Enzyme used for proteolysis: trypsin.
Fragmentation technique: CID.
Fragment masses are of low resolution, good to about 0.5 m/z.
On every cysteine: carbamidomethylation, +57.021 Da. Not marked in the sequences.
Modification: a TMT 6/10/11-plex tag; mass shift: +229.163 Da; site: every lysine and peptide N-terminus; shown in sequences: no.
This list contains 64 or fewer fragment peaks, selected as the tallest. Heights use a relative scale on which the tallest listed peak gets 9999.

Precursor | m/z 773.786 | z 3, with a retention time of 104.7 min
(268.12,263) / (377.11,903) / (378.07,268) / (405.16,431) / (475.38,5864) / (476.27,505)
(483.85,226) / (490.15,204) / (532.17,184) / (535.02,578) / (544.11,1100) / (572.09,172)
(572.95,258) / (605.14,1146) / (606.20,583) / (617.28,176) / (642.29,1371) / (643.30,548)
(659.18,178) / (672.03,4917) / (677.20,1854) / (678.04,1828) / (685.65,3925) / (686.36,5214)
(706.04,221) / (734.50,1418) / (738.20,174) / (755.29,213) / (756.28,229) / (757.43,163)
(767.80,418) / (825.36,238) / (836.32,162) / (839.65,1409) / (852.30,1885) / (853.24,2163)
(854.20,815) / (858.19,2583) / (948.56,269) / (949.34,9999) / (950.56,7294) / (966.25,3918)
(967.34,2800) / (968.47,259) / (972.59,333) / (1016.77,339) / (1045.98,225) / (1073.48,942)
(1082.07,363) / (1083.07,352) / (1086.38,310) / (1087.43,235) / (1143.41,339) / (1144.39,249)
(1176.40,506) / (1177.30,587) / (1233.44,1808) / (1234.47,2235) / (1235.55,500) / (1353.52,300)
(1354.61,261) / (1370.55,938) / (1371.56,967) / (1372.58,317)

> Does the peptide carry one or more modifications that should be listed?
None.

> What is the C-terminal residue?
It is arginine (R).

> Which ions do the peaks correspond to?
| m/z | ion |
|---|---|
| 642.29 | y6 |
| 755.29 | y7 +L |
| 852.30 | y8 +P |
| 949.34 | y9 +P |
| 475.38 | y9++ |
| 1086.38 | y10 +H |
| 544.11 | y10++ |
| 1143.41 | y11 +G |
| 1353.52 | y13 +PL |
| 677.20 | y13++ |
| 858.19 | y16++ +TFL |
| 377.11 | b1 +F |
| 490.15 | b2 +L |
| 605.14 | b3 +D |
| 853.24 | b5 +TF |
| 966.25 | b6 +L |
| 1176.40 | b8 +PL |
| 1233.44 | b9 +G |
| 1370.55 | b10 +H |
| 686.36 | b10++ |
| 734.50 | b11++ +P |
| 839.65 | b13++ +PL |
| 1073.48 | b18++ |
| 606.20 | b3 iso1 |
| 643.30 | y6 iso1 |
| 854.20 | b5 iso1 |
| 967.34 | b6 iso1 |
| 1087.43 | y10 iso1 |
| 1144.39 | y11 iso1 |
| 1354.61 | y13 iso1 |
| 1371.56 | b10 iso1 |

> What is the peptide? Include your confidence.
- FLDTFLPLGHPPLPGSLLR	almost certain, 99%

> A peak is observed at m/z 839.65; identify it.
It is b13++ at m/z 839.65: the first 13 residues (FLDTFLPLGHPPL), charge 2+.

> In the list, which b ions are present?
b1, b2, b3, b5, b6, b8, b9, b10, b11, b13 and b18.

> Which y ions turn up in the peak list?
y6, y7, y8, y9, y10, y11, y13 and y16.

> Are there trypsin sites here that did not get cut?
Zero.